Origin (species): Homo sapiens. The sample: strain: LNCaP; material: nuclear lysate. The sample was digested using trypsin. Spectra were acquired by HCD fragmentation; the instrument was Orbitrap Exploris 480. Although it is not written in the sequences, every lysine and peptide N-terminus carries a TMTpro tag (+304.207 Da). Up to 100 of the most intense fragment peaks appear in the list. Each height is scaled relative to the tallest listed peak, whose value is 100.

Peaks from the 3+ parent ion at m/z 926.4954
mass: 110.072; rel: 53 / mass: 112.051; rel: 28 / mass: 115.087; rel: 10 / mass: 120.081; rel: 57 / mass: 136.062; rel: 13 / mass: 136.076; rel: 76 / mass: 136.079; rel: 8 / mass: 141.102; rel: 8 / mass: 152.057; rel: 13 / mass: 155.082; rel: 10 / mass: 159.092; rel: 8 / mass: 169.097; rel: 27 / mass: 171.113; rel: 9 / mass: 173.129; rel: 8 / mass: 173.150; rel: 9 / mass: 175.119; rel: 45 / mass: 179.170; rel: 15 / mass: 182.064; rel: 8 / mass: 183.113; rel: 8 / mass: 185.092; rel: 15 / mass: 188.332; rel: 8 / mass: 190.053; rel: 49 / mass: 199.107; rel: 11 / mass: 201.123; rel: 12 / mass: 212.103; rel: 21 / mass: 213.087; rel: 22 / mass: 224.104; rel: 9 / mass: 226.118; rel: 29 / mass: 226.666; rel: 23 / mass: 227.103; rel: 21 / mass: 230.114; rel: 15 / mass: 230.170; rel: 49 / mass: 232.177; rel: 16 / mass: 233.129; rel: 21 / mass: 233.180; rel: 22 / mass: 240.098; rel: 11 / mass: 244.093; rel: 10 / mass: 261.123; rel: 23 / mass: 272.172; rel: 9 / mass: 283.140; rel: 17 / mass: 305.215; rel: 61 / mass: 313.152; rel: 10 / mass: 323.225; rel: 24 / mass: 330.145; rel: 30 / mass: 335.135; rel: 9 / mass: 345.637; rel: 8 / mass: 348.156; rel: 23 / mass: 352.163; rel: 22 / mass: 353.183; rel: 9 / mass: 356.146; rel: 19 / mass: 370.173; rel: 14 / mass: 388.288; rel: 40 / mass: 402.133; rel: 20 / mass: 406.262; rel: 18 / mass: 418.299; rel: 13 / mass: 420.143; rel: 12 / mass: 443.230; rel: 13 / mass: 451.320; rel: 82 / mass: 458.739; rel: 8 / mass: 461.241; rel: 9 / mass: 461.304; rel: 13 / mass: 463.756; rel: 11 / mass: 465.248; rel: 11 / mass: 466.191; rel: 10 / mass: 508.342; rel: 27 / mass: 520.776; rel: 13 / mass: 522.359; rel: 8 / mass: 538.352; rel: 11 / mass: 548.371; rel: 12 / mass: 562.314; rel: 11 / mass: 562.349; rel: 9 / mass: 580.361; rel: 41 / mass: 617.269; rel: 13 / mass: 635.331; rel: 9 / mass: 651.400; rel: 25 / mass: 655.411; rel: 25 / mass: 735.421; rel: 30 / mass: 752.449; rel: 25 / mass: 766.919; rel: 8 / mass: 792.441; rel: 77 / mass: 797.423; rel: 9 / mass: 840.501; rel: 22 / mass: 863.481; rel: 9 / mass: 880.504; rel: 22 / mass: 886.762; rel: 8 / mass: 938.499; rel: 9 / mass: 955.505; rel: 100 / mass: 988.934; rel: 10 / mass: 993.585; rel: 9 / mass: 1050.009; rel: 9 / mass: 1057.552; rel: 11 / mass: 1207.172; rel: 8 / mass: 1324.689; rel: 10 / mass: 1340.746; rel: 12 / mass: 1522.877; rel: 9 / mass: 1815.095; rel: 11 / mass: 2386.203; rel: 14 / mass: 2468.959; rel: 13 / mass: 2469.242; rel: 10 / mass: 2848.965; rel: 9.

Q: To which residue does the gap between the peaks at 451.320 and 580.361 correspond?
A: The two peaks differ by 129.041; this matches glutamate (E), residue mass 129.043.

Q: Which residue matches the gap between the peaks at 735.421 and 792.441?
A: The gap comes to 57.020. The residue that fits is glycine (G), residue mass 57.021.

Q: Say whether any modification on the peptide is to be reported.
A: No.

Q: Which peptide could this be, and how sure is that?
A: TSLEGYPAGGSLPYSIQTAEK (secure, 99%)

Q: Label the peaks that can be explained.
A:
451.320 y1
580.361 y2
651.400 y3
752.449 y4
880.504 y5
993.585 y6
1340.746 y9
863.481 y14++
406.262 b1
735.421 b4
792.441 b5
955.505 b6
1324.689 b11
562.349 y2-H2O
226.118 int. PAG
283.140 int. PAGG
330.145 int. PYS-H2O
348.156 int. PYS
370.173 int. PAGGS
461.241 int. SLPY
136.076 imm Y
305.215 whole tag

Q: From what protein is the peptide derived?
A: Tyrosyl-DNA phosphodiesterase 1 (TDP1, Q9NUW8), residues 449 to 469.

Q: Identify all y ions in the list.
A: y1, y2, y3, y4, y5, y6, y9 and y14.

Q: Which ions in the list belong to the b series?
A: b1, b4, b5, b6 and b11.

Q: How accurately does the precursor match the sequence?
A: That is an error of -4.9 ppm, since the calculated m/z is 926.5000.